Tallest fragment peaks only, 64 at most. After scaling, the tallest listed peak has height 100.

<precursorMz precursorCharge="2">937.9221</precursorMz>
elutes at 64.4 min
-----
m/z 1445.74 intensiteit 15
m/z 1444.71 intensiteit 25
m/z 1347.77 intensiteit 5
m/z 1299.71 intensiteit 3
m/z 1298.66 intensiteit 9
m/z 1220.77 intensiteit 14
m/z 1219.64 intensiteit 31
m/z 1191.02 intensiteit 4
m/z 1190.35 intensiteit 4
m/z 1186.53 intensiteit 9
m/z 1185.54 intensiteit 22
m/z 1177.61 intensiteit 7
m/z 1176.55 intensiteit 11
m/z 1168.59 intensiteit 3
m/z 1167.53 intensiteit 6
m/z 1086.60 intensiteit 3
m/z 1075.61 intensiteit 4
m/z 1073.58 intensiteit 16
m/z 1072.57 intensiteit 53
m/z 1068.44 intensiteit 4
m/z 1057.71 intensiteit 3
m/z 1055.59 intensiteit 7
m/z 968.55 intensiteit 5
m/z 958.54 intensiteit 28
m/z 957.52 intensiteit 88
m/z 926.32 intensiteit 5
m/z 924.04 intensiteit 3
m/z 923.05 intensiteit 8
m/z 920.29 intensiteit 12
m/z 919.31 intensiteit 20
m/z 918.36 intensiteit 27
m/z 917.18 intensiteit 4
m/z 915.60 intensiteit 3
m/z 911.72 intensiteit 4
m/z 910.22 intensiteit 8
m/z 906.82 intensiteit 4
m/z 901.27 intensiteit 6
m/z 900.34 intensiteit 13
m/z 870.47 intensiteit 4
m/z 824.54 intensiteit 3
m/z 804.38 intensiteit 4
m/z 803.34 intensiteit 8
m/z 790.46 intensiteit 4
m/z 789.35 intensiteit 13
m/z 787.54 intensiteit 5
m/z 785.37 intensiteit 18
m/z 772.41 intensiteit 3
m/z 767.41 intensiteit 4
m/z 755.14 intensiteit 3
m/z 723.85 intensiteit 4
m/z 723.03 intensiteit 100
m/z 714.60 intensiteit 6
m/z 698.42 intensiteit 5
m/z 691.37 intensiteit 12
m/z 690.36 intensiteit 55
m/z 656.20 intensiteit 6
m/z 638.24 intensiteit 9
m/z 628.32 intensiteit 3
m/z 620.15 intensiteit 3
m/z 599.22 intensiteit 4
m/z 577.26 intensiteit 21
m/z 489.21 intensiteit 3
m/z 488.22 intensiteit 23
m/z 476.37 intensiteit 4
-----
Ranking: {"EGDEPQFDPAVLTEGDR": 0.99}
Modifications: none
Chemical formula: C79H119N21O32
Protein: Glycosyl hydrolases family 43 (SAMN02745229_03705, A0A1M6EC94)
Location: 139-155
Organism: Butyrivibrio fibrisolvens
Peak assignments:
-----
m/z 1445.74 intensiteit 15 <y13+ isotope>
m/z 1444.71 intensiteit 25 <y13+>
m/z 1347.77 intensiteit 5 <y12+>
m/z 1299.71 intensiteit 3 <b12+ isotope>
m/z 1298.66 intensiteit 9 <b12+>
m/z 1220.77 intensiteit 14 <y11+ isotope>
m/z 1219.64 intensiteit 31 <y11+>
m/z 1191.02 intensiteit 4 <?>
m/z 1190.35 intensiteit 4 <?>
m/z 1186.53 intensiteit 9 <b11+ isotope>
m/z 1185.54 intensiteit 22 <b11+>
m/z 1177.61 intensiteit 7 <?>
m/z 1176.55 intensiteit 11 <?>
m/z 1168.59 intensiteit 3 <?>
m/z 1167.53 intensiteit 6 <b11-H2O+>
m/z 1086.60 intensiteit 3 <b10+>
m/z 1075.61 intensiteit 4 <?>
m/z 1073.58 intensiteit 16 <y10+ isotope>
m/z 1072.57 intensiteit 53 <y10+>
m/z 1068.44 intensiteit 4 <b10-H2O+>
m/z 1057.71 intensiteit 3 <?>
m/z 1055.59 intensiteit 7 <y10-NH3+>
m/z 968.55 intensiteit 5 <?>
m/z 958.54 intensiteit 28 <y9+ isotope>
m/z 957.52 intensiteit 88 <y9+>
m/z 926.32 intensiteit 5 <?>
m/z 924.04 intensiteit 3 <?>
m/z 923.05 intensiteit 8 <?>
m/z 920.29 intensiteit 12 <?>
m/z 919.31 intensiteit 20 <b8+ isotope>
m/z 918.36 intensiteit 27 <b8+>
m/z 917.18 intensiteit 4 <?>
m/z 915.60 intensiteit 3 <?>
m/z 911.72 intensiteit 4 <?>
m/z 910.22 intensiteit 8 <?>
m/z 906.82 intensiteit 4 <?>
m/z 901.27 intensiteit 6 <?>
m/z 900.34 intensiteit 13 <b8-H2O+>
m/z 870.47 intensiteit 4 <?>
m/z 824.54 intensiteit 3 <?>
m/z 804.38 intensiteit 4 <b7+ isotope>
m/z 803.34 intensiteit 8 <b7+>
m/z 790.46 intensiteit 4 <y7+ isotope>
m/z 789.35 intensiteit 13 <y7+>
m/z 787.54 intensiteit 5 <y14++>
m/z 785.37 intensiteit 18 <b7-H2O+>
m/z 772.41 intensiteit 3 <y7-NH3+>
m/z 767.41 intensiteit 4 <?>
m/z 755.14 intensiteit 3 <?>
m/z 723.85 intensiteit 4 <?>
m/z 723.03 intensiteit 100 <y13++>
m/z 714.60 intensiteit 6 <?>
m/z 698.42 intensiteit 5 <?>
m/z 691.37 intensiteit 12 <y6+ isotope>
m/z 690.36 intensiteit 55 <y6+>
m/z 656.20 intensiteit 6 <b6+>
m/z 638.24 intensiteit 9 <b6-H2O+>
m/z 628.32 intensiteit 3 <a6+>
m/z 620.15 intensiteit 3 <?>
m/z 599.22 intensiteit 4 <?>
m/z 577.26 intensiteit 21 <y5+>
m/z 489.21 intensiteit 3 <?>
m/z 488.22 intensiteit 23 <?>
m/z 476.37 intensiteit 4 <y4+>
-----

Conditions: Proteolytic enzyme: trypsin. Fragmentation was done with CID. Fragments were measured at unit resolution, so match them within 0.5 m/z.